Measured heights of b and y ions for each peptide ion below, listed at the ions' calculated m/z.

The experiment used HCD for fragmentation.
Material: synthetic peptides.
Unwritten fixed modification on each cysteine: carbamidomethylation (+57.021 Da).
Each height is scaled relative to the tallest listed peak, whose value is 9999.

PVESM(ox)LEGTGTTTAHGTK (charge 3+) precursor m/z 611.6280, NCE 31
147.113 (1899) [y1] 197.128 (5600) [b2] 221.624 (300) [y4^2+]
248.160 (1100) [y2] 305.182 (3899) [y3] 307.666 (500) [y6^2+]
326.171 (3999) [b3] 358.190 (2500) [y7^2+] 408.714 (1700) [y8^2+]
413.203 (2300) [b4] 437.225 (3100) [y9^2+] 442.241 (4399) [y4]
487.749 (1200) [y10^2+] 513.278 (3701) [y5] 516.259 (1800) [y11^2+]
560.238 (8598) [b5] 580.781 (600) [y12^2+] 614.326 (6000) [y6]
637.323 (900) [y13^2+] 673.323 (6201) [b6] 710.840 (700) [y14^2+]
715.373 (7900) [y7] 754.357 (1800) [y15^2+] 793.362 (300) [b16^2+]
802.365 (2700) [b7] 816.421 (3798) [y8] 818.878 (2900) [y16^2+]
859.387 (2400) [b8] 868.412 (1300) [y17^2+] 873.442 (9999) [y9]
960.434 (800) [b9] 974.490 (2099) [y10] 1017.456 (600) [b10]
1031.512 (7900) [y11] 1160.554 (2199) [y12] 1273.638 (800) [y13]

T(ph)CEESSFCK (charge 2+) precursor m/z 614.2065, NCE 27
147.113 (2099) [y1] 307.143 (3000) [y2] 342.052 (300) [b2]
454.212 (1800) [y3] 523.700 (3999) [y8^2+] 541.244 (2500) [y4]
628.276 (5600) [y5] 757.319 (9999) [y6] 886.361 (8998) [y7]
1046.392 (5497) [y8]

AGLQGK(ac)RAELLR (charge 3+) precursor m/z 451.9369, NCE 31
129.066 (400) [b2] 175.119 (1200) [y1] 242.150 (900) [b3]
288.203 (300) [y2] 379.238 (400) [y6^2+] 401.287 (700) [y3]
464.290 (300) [y7^2+] 492.801 (8197) [y8^2+] 530.330 (300) [y4]
556.830 (9999) [y9^2+] 601.367 (600) [y5] 613.372 (2700) [y10^2+]
641.883 (6699) [y11^2+]

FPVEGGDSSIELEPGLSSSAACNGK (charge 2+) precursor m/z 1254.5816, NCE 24
204.134 (200) [y2] 473.239 (500) [b4] 478.208 (800) [y4]
549.245 (700) [y5] 702.309 (900) [b7] 707.314 (400) [y7]
794.346 (700) [y8] 881.378 (1899) [y9] 989.457 (1200) [b10]
1118.500 (1100) [b11] 1148.536 (9999) [y12] 1231.584 (1500) [b12]
1277.579 (2600) [y13] 1360.627 (5800) [b13] 1390.663 (1100) [y14]
1519.706 (1100) [y15] 1632.790 (400) [y16] 1719.822 (500) [y17]
1806.854 (400) [y18] 1959.918 (400) [b20]

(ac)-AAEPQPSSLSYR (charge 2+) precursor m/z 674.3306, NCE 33
175.119 (600) [y1] 185.092 (2800) [b2] 314.135 (600) [b3]
338.182 (200) [y2] 405.211 (600) [y7^2+] 425.214 (600) [y3]
517.767 (900) [y9^2+] 538.298 (200) [y4] 625.330 (400) [y5]
712.362 (500) [y6] 809.415 (9999) [y7] 937.474 (500) [y8]
1034.526 (6401) [y9]

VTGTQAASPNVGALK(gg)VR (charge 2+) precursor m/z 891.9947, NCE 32
175.119 (600) [y1] 201.123 (500) [b2] 274.187 (300) [y2]
359.193 (300) [b4] 487.251 (300) [b5] 516.325 (500) [y3]
534.320 (300) [y9^2+] 558.288 (300) [b6] 629.409 (300) [y4]
648.873 (100) [y12^2+] 700.446 (300) [y5] 757.468 (1899) [y6]
856.536 (700) [y7] 970.579 (500) [y8] 1067.632 (9999) [y9]
1154.664 (6201) [y10] 1225.701 (4599) [y11] 1296.738 (3501) [y12]
1424.797 (600) [y13] 1582.866 (200) [y15]

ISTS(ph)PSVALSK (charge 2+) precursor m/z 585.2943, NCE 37
147.113 (4899) [y1] 201.123 (3999) [b2] 234.145 (7299) [y2]
347.229 (3000) [y3] 351.213 (1600) [y7^2+] 418.266 (7402) [y4]
517.334 (2400) [y5] 604.366 (2700) [y6] 701.419 (9999) [y7]
868.418 (600) [y8] 1056.497 (1000) [y10]

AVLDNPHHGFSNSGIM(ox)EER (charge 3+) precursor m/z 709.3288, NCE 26
171.113 (3100) [b2] 175.119 (300) [y1] 284.197 (600) [b3]
304.162 (600) [y2] 399.224 (500) [b4] 419.192 (300) [y7^2+]
433.204 (200) [y3] 471.233 (100) [b9^2+] 513.267 (300) [b5]
544.767 (400) [b10^2+] 580.240 (800) [y4] 588.283 (200) [b11^2+]
645.305 (500) [b12^2+] 688.821 (700) [b13^2+] 690.304 (700) [y12^2+]
693.324 (200) [y5] 717.331 (400) [b14^2+] 750.345 (1000) [y6]
758.833 (900) [y13^2+] 773.873 (300) [b15^2+] 807.360 (2900) [y14^2+]
837.377 (600) [y7] 847.391 (100) [b16^2+] 864.381 (1800) [y15^2+]
884.437 (100) [b8] 911.912 (300) [b17^2+] 921.895 (4899) [y16^2+]
951.420 (400) [y8] 976.434 (100) [b18^2+] 978.437 (9999) [y17^2+]
1027.971 (200) [y18^2+] 1038.452 (600) [y9] 1185.521 (100) [y10]
1242.542 (500) [y11] 1379.601 (200) [y12]

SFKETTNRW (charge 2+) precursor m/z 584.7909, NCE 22
205.097 (700) [y1] 235.108 (1100) [b2] 363.203 (1100) [b3]
467.741 (9999) [y7^2+] 475.241 (700) [y3] 482.746 (2199) [b8^2+]
492.245 (2400) [b4] 541.275 (900) [y8^2+] 576.289 (5297) [y4]
593.293 (500) [b5] 677.337 (3798) [y5] 806.379 (6298) [y6]
934.474 (2400) [y7]